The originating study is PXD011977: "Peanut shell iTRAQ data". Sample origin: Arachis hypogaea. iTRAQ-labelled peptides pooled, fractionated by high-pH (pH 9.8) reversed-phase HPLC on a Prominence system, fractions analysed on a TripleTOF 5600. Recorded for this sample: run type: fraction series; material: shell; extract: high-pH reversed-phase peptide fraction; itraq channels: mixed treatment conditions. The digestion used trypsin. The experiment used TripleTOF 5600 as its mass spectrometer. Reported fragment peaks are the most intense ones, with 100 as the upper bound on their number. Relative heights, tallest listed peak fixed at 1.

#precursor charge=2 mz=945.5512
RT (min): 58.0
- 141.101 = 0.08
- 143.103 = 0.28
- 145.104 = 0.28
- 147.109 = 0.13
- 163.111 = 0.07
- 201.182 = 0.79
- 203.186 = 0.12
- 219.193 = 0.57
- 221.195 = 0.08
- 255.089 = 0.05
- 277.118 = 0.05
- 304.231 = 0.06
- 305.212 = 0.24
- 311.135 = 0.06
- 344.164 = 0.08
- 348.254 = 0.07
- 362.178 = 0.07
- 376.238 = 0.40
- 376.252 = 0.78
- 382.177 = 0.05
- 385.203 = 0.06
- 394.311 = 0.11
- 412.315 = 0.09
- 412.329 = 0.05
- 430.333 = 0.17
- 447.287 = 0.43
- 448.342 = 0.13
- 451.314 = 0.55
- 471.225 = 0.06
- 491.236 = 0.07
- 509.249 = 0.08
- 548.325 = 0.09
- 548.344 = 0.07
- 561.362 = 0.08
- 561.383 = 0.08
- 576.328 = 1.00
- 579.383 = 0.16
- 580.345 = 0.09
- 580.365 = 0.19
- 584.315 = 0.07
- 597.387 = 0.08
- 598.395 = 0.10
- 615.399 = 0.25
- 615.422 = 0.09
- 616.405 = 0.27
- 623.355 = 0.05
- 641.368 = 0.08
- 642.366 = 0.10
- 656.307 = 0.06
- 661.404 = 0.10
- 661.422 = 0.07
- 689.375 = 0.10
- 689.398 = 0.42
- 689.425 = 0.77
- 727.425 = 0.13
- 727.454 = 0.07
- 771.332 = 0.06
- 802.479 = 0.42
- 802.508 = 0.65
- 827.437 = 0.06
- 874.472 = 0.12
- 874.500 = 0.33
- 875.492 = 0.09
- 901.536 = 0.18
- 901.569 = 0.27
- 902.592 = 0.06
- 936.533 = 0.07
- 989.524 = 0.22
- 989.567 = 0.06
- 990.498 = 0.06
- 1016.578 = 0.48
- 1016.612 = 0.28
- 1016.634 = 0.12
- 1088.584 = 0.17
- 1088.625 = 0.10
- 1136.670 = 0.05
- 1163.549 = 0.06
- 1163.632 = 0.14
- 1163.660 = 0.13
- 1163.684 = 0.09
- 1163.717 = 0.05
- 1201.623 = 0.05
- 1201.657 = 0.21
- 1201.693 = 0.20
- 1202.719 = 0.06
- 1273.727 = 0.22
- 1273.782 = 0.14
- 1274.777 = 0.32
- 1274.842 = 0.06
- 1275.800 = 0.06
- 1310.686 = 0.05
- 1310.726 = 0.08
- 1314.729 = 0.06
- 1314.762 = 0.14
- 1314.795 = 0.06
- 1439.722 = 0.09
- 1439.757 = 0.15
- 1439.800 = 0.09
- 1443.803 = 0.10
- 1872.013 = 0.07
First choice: (itraq8)-AAEILVDFFEK(itraq8)
Chance of being right: 0.99
Modifications: an iTRAQ 8-plex tag on the N-terminus and an iTRAQ 8-plex tag on K11
Elemental formula: C75[13C]14H140N18[15N]2O24
Calculated monoisotopic mass: 1889.0760 Da
Mass error: +6.3 ppm
Intensity explained: 43%
Cleavages seen: 10 of 10
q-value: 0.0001
Stretches of unproven order: none
Assigned peaks: 451.314 -> y1 | 580.365 -> y2 | 727.425 -> y3 | 874.500 -> y4 | 989.524 -> y5 | 1088.584 -> y6 | 1201.693 -> y7 | 1314.762 -> y8 | 1443.803 -> y9 | 376.252 -> b1 | 447.287 -> b2 | 576.328 -> b3 | 689.425 -> b4 | 802.508 -> b5 | 901.569 -> b6 | 1016.578 -> b7 | 1163.660 -> b8 | 1310.726 -> b9 | 1439.757 -> b10 | 348.254 -> a1 | 548.325 -> a3 | 661.422 -> a4 | 936.533 -> parent-H2O^2+ | 277.118 -> int FE | 305.212 -> intact tag